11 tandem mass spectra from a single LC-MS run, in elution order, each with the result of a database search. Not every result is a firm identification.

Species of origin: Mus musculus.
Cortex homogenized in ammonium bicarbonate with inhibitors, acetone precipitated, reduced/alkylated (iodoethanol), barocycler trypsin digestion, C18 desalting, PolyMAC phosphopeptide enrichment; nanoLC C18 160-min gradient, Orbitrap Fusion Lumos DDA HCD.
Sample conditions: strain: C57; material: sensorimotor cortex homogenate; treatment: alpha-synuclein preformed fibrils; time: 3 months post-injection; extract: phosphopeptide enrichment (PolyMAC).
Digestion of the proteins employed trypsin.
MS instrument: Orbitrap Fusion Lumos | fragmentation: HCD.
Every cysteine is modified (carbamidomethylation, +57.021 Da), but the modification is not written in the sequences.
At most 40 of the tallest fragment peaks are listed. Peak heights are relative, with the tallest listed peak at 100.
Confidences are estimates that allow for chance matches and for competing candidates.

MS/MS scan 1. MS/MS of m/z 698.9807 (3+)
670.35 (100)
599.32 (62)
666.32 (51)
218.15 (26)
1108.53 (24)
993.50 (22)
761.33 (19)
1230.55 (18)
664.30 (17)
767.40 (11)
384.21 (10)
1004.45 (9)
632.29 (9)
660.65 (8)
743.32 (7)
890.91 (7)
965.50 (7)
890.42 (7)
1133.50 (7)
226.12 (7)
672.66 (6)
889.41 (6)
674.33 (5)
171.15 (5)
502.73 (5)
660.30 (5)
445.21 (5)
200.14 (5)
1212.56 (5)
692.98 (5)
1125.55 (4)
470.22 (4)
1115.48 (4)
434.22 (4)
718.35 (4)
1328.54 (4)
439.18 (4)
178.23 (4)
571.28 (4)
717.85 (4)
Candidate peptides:
- VVREDAPPEDKES(ph)ESEAK (0.95)
Modifications: phosphorylation on S13; Calculated mass: 2093.9154 Da; Precursor error: +2.3 ppm; Share of listed intensity explained: 85%; Bonds covered: 7 of 17; Taxon: Mus musculus; Observed mass: 2093.920 Da
Peak identities: a2 (171.15) | y2-H2O (200.14) | y2 (218.15) | b7^2 (384.21) | y4 (434.22) | int. PPED (439.18) | y8-H3PO4^2 (445.21) | int. PEDK (470.22) | y9-H3PO4^2 (502.73) | b5 (599.32) | y6-H3PO4 (632.29) | y12-H3PO4^2 (664.30) | p-H3PO4^3 (666.32) | b6 (670.35) | b12-H2O^2 (674.33) | p-H2O^3 (692.98) | b13-H3PO4^2 (717.85) | b13-H3PO4^2+i (718.35) | y7-H3PO4 (761.33) | b7 (767.40) | a9 (965.50) | b9 (993.50) | y9-H3PO4 (1004.45) | b10 (1108.53) | y10-H3PO4 (1133.50) | y11-H3PO4 (1230.55)

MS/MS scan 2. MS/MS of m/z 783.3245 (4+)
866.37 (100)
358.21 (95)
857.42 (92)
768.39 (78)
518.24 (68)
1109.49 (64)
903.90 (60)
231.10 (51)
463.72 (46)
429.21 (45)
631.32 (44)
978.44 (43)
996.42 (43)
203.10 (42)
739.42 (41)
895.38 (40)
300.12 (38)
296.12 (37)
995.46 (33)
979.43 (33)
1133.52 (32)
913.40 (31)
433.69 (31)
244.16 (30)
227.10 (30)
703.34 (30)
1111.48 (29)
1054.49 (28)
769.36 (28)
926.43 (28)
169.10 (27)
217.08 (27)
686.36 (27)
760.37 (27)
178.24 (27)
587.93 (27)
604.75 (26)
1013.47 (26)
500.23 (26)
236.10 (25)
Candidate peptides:
- T(ph)PDGGHSSQEIKSETSSNPSS(ph)PEICPNK (0.30)
- TPDGGHSSQEIKSETSS(ph)NPSS(ph)PEICPNK (0.20)
- TPDGGHSSQEIKSETS(ph)SNPSS(ph)PEICPNK (0.15)
- TPDGGHSSQEIKS(ph)ETSSNPSS(ph)PEICPNK (0.10)
- another sequence or form (0.25)
The doubt is over which residue is modified.
Observed mass: 3129.269 Da
Peak identities for the leading candidate: b3-H3PO4 (296.12) | y3 (358.21) | y7^2 (429.21) | y8-H3PO4^2 (463.72) | y4-H2O (500.23) | y4 (518.24) | y10^2 (604.75) | y5 (631.32) | y6 (760.37) | y7 (857.42) | y8-H3PO4 (926.43) | y9-H3PO4 (1013.47)

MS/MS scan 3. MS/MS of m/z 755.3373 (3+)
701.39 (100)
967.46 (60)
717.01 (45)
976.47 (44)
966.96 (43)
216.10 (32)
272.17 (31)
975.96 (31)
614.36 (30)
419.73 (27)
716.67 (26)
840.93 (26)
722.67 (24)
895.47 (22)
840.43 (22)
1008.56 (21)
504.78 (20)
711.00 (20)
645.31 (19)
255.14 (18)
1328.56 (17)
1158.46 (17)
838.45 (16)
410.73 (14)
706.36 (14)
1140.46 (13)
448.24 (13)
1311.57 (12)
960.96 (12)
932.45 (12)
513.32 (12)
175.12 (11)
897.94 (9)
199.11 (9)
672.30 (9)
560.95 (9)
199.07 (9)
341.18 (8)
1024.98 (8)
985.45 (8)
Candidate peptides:
- TNSS(ph)DSERSPDLGHSTQIPR (0.90)
- TNS(ph)SDSERSPDLGHSTQIPR (0.05)
The doubt is over which residue is modified.
Modifications: phosphorylation on S4; Calculated mass: 2262.9866 Da; Precursor error: +1.5 ppm; Share of listed intensity explained: 65%; Bonds covered: 11 of 19; Taxon: Mus musculus; Observed mass: 2262.990 Da
Peak identities for the leading candidate: y1 (175.12) | b2-NH3 (199.07) | b2 (216.10) | y2-NH3 (255.14) | y2 (272.17) | y7-H2O^2 (410.73) | y7^2 (419.73) | y8^2 (448.24) | y9^2 (504.78) | y4 (513.32) | y5 (614.36) | y6 (701.39) | p-H3PO4^3 (722.67) | y7 (838.45) | y15^2 (840.43) | y15^2+i (840.93) | y8 (895.47) | y16^2 (897.94) | y17-H3PO4^2 (932.45) | y18-H3PO4^2 (975.96) | y18-H3PO4^2+i (976.47) | y9 (1008.56) | b11-H3PO4 (1158.46) | b13-H3PO4 (1328.56)

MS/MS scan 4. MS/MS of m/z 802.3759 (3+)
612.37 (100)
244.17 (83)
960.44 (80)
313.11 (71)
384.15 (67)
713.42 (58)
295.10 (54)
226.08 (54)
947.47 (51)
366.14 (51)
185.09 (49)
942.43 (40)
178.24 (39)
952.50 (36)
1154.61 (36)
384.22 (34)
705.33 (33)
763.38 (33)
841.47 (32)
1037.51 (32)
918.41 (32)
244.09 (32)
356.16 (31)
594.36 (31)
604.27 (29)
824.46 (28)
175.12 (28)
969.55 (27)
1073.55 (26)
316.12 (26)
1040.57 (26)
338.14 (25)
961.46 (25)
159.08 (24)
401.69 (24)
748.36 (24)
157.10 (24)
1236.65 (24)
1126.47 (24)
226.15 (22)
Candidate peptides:
- AAS(ph)PVRGAQLAEDVGTPTGGGEER (0.90)
Modifications: phosphorylation on S3; Calculated mass: 2404.1020 Da; Precursor error: +1.6 ppm; Share of listed intensity explained: 17%; Bonds covered: 6 of 23; Observed mass: 2404.106 Da
Peak identities: y1 (175.12) | y8^2 (401.69) | y6 (604.27) | y7 (705.33) | b9 (918.41) | y10-H2O (942.43) | y10 (960.44)

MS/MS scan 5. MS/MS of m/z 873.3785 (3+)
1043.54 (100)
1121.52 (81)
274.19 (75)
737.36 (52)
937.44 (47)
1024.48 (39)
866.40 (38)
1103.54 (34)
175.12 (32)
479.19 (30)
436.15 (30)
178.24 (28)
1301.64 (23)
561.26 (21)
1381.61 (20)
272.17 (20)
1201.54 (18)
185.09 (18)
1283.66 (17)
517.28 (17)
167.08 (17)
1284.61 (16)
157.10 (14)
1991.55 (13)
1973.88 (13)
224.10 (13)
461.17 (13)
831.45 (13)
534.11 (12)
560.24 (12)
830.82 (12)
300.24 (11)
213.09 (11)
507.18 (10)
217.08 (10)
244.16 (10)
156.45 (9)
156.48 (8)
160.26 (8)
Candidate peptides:
- (pyro)-QSLGES(ph)PRTLS(ph)PTPSAEGYQDVR (0.40)
- (pyro)-QS(ph)LGESPRTLS(ph)PTPSAEGYQDVR (0.15)
- (pyro)-QS(ph)LGES(ph)PRTLSPTPSAEGYQDVR (0.15)
- (pyro)-QSLGES(ph)PRT(ph)LSPTPSAEGYQDVR (0.05)
- another sequence or form (0.25)
The doubt is over which residue is modified.
Observed mass: 2617.114 Da
Peak identities for the leading candidate: int. PS-CO (157.10) | int. PS-H2O (167.08) | y1 (175.12) | int. PS (185.09) | y2 (274.19) | int. TLS(ph)P (479.19) | y4 (517.28) | y10^2 (561.26) | y6 (737.36) | y7 (866.40) | y8 (937.44) | y9 (1024.48) | y10 (1121.52) | b11-H3PO4 (1201.54)

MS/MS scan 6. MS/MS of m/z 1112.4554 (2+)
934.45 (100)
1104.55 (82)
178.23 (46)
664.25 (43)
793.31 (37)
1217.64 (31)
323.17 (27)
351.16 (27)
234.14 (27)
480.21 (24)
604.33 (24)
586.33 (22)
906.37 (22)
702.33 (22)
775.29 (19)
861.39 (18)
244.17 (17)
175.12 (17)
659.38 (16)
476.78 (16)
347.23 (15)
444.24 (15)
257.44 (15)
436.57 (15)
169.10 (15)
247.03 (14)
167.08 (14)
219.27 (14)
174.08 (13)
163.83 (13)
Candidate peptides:
- ELS(ph)GES(ph)DELGISQDEQLSK (0.90)
Modifications: phosphorylation on S3 and phosphorylation on S6; Calculated mass: 2222.8869 Da; Precursor error: +4.2 ppm; Share of listed intensity explained: 38%; Bonds covered: 6 of 18; Taxon: Mus musculus; Observed mass: 2222.896 Da
Peak identities: y2 (234.14) | y3 (347.23) | y5 (604.33) | y6-NH3 (702.33) | y8 (934.45) | y10 (1104.55) | y11 (1217.64)

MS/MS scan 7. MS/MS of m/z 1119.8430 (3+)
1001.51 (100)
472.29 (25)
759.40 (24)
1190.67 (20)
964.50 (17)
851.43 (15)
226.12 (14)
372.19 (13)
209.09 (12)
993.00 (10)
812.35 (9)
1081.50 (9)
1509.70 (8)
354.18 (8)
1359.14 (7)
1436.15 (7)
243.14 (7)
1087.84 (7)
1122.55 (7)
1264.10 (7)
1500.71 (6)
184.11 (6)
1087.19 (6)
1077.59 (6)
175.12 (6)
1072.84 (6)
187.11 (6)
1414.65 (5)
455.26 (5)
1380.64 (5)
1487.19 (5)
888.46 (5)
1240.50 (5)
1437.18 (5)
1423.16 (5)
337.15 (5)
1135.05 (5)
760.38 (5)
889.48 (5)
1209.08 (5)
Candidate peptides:
- NKEQS(ph)EQETSDPERGQEDLILSYEPVTR (0.45)
- NKEQSEQETS(ph)DPERGQEDLILSYEPVTR (0.30)
- NKEQSEQET(ph)SDPERGQEDLILSYEPVTR (0.15)
The doubt is over which residue is modified.
Taxon: Mus musculus; Observed mass: 3356.507 Da
Peak identities for the leading candidate: y1 (175.12) | b2-NH3 (226.12) | b2 (243.14) | b3-H2O (354.18) | b3 (372.19) | y4-NH3 (455.26) | y4 (472.29) | y7 (851.43) | y15^2 (888.46) | y8 (964.50) | y17-NH3^2 (993.00) | y17^2 (1001.51) | y9 (1077.59) | p-H3PO4^3 (1087.19) | y10 (1190.67) | y21-NH3^2 (1209.08) | y24-H3PO4^2 (1380.64)

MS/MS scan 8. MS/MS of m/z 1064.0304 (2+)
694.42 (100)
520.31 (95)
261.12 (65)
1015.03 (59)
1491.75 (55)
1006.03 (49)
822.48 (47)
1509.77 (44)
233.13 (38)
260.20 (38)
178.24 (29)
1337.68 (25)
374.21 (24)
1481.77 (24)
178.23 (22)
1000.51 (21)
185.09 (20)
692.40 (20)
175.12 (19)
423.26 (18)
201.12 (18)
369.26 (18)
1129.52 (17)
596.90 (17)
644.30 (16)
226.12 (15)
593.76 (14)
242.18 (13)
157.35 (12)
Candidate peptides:
- VIRPLDQPS(ph)SFDATPYIK (0.50)
- VIRPLDQPSS(ph)FDATPYIK (0.35)
The doubt is over which residue is modified.
Taxon: Mus musculus; Observed mass: 2126.046 Da
Peak identities for the leading candidate: int. QP (226.12) | int. PY-CO (233.13) | y2 (260.20) | int. PY (261.12) | b3 (369.26) | int. PYI (374.21) | y3 (423.26) | y4 (520.31) | y6 (692.40) | b6 (694.42) | b7 (822.48) | p-H3PO4^2 (1015.03) | b12-H3PO4 (1337.68) | b14-H3PO4 (1509.77)

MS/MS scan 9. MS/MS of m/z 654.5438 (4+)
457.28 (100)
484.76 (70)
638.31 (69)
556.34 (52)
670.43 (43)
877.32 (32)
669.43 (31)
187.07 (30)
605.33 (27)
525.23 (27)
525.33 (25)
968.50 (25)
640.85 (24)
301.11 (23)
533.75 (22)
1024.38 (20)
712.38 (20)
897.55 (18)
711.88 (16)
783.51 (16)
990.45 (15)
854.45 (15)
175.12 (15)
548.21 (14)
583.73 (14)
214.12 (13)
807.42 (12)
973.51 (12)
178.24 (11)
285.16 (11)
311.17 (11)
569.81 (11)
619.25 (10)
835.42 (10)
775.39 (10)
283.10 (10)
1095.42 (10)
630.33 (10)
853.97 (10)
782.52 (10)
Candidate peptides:
- SHSFDMGDFAAAAAAVPGGYS(ph)PPRR (0.90)
Modifications: phosphorylation on S21; Calculated mass: 2614.1424 Da; Precursor error: +1.4 ppm; Share of listed intensity explained: 45%; Bonds covered: 8 of 24; Taxon: Mus musculus; Observed mass: 2614.146 Da
Peak identities: y1 (175.12) | int. AAA (214.12) | int. AAAA (285.16) | int. VPGG (311.17) | y9-H3PO4^2 (484.76) | y9-NH3^2 (525.23) | y4 (525.33) | y9^2 (533.75) | b10^2 (548.21) | y11-H3PO4^2 (569.81) | b11^2 (583.73) | y12-H3PO4^2 (605.33) | b12^2 (619.25) | y13-H3PO4^2 (640.85) | y15-H3PO4^2 (711.88) | y15-H3PO4^2+i (712.38) | b8 (877.32) | y9-H3PO4 (968.50) | b9 (1024.38) | b10 (1095.42)

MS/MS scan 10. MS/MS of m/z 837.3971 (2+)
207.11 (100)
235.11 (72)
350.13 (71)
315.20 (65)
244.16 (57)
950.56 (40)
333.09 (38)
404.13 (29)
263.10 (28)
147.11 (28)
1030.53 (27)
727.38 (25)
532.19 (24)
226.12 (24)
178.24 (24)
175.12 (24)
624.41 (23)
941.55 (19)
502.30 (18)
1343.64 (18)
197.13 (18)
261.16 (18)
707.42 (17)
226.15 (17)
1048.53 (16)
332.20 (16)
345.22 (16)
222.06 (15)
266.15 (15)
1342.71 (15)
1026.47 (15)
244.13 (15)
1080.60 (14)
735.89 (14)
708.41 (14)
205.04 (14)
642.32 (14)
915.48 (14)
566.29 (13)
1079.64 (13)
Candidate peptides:
- SFDFEGSLS(ph)PVIAPK (0.85)
- SFDFEGS(ph)LSPVIAPK (0.10)
The doubt is over which residue is modified.
Modifications: phosphorylation on S9; Calculated mass: 1672.7750 Da; Precursor error: +2.8 ppm; Share of listed intensity explained: 52%; Bonds covered: 6 of 14; Taxon: Mus musculus; Observed mass: 1672.780 Da
Peak identities for the leading candidate: y1 (147.11) | int. PV (197.13) | a2 (207.11) | y2-H2O (226.15) | b2 (235.11) | y2 (244.16) | int. FD (263.10) | y3 (315.20) | b3 (350.13) | y6 (624.41) | y10-H3PO4 (950.56) | y10-H2O (1030.53)

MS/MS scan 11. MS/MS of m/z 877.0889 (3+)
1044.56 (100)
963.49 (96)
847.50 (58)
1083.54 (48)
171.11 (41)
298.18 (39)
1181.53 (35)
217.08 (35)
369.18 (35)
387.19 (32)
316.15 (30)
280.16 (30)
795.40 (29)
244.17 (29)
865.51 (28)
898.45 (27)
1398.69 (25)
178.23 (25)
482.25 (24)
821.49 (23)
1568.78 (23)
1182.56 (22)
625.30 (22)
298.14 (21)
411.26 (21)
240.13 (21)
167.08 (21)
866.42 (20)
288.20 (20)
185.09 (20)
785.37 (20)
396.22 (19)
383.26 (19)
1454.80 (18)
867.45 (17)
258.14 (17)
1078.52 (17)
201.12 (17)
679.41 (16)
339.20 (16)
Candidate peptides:
- AVSEVS(ph)INRSLDSLDPAGLLTS(ph)PK (0.30)
- AVSEVSINRSLDS(ph)LDPAGLLTS(ph)PK (0.25)
- AVSEVSINRS(ph)LDSLDPAGLLTS(ph)PK (0.20)
- another sequence or form (0.25)
The doubt is over which residue is modified.
Observed mass: 2628.245 Da
Peak identities for the leading candidate: b2 (171.11) | b3-H2O (240.13) | y2 (244.17) | b3 (258.14) | int. VSE-H2O (298.14) | int. VSE (316.15) | int. PAGL (339.20) | b4-H2O (369.18) | b4 (387.19) | y9^2 (482.25) | y5 (625.30) | y7 (795.40) | y9-H3PO4 (865.51) | y9 (963.49) | y10 (1078.52) | b15-H3PO4 (1568.78)